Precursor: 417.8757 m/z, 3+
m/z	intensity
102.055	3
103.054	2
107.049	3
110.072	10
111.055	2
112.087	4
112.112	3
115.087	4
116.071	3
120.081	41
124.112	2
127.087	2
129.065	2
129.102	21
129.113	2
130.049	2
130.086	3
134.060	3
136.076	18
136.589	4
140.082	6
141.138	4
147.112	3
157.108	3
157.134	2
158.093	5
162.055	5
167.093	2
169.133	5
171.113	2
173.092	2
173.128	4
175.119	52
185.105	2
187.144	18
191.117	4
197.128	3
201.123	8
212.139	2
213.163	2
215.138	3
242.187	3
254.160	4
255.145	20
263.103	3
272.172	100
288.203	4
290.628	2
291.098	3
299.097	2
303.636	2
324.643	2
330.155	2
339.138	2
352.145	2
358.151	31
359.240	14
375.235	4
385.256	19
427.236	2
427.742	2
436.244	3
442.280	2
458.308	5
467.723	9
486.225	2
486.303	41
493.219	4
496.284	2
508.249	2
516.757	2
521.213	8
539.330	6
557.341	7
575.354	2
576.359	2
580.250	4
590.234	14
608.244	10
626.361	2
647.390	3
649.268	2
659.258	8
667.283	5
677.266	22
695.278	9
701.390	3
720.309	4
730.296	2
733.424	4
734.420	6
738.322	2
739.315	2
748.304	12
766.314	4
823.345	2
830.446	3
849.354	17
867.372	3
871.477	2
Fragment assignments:
y(1) +R	175.119
y(2) +P	272.172
y(2)^2	136.589
y(3) +I	385.256
y(4) +T	486.303
y(5) +A	557.341
b(2) +[+57.0215]-YH	358.151
b(3) +Y	521.213
b(4) +S	608.244
b(5) +S	695.278
b(6) +A	766.314
y(1)-18	157.108
y(1)-17	158.093
y(2)-18	254.160
y(2)-17	255.145
y(5)-18	539.330
y(6)-18	626.361
b(4)-18	590.234
b(5)-18	677.266
b(5)-18^2	339.138
b(6)-18	748.304
b(7)-18	849.354
a(2)	330.155
a(3)	493.219
a(4)	580.250
a(5)	667.283
a(6)	738.322
internal-AT	173.092
internal-TI-28	187.144
internal-TI-18	197.128
internal-TI	215.138
imm H	110.072
imm R-17	112.087
imm R	129.113
imm Y	136.076
Proposed sequence: [+57.0215]-YHYSSATIPR
Est. probability: 65%
Also possible: YH[+57.0215]YSSATIPR [10%]; something unlisted [25%]
Measured neutral mass: 1250.605 Da

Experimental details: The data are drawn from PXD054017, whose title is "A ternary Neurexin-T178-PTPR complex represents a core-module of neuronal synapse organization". The study covers Mus musculus and Rattus norvegicus. Proteolysis was carried out with trypsin.